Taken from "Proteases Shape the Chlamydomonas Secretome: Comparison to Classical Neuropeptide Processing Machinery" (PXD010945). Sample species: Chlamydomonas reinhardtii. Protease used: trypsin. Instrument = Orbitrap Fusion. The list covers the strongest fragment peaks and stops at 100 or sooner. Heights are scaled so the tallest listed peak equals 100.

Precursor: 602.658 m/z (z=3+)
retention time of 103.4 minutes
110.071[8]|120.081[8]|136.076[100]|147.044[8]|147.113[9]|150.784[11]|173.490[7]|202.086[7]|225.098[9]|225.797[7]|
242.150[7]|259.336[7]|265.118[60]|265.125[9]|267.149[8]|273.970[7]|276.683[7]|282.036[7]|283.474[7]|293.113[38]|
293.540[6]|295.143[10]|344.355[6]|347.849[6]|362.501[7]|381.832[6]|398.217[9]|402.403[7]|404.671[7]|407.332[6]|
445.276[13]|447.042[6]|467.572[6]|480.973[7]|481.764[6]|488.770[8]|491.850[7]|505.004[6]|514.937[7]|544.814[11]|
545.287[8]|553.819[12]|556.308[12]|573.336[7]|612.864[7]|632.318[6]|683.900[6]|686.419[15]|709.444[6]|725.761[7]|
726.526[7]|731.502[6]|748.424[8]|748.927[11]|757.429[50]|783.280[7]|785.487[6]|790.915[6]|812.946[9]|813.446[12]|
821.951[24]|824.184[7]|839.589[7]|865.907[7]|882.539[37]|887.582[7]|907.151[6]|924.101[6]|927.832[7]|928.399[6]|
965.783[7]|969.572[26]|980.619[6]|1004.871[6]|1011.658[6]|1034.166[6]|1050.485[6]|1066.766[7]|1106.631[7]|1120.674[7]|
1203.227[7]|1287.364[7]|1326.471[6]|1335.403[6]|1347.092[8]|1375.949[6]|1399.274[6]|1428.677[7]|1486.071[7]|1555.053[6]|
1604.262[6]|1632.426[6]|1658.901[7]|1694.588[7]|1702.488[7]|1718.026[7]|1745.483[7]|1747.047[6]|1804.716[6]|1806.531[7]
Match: YEFFLHSPVLQGQLK (0.99)
PTMs: none
Explained intensity: 53%
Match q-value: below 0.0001
Precursor neutral mass: 1804.952 Da
Order taken from the database: F4-L5, G12-L14
Fragment matches: imm(Y) = 136.08, a2 = 265.12, y13++ = 757.43, b2 = 293.11, y8 = 882.54, y9 = 969.57, y14++ = 821.95, y6 = 686.42, y4 = 445.28, y5-NH3 = 556.31, y14-H2O++ isotope = 813.45, y10++ = 553.82, y13-H2O++ isotope = 748.93, y10-H2O++ = 544.81, int. FF = 295.14, int. FLH = 398.22, int. HS = 225.10, y14-H2O++ = 812.95, y1 = 147.11, imm(H) = 110.07, int. FF-CO = 267.15, y13-H2O++ = 748.42, int. FFLH = 545.29, imm(F) = 120.08, y10 = 1106.63, int. LQ = 242.15, y5 = 573.34, y7 = 785.49, y12++ = 683.90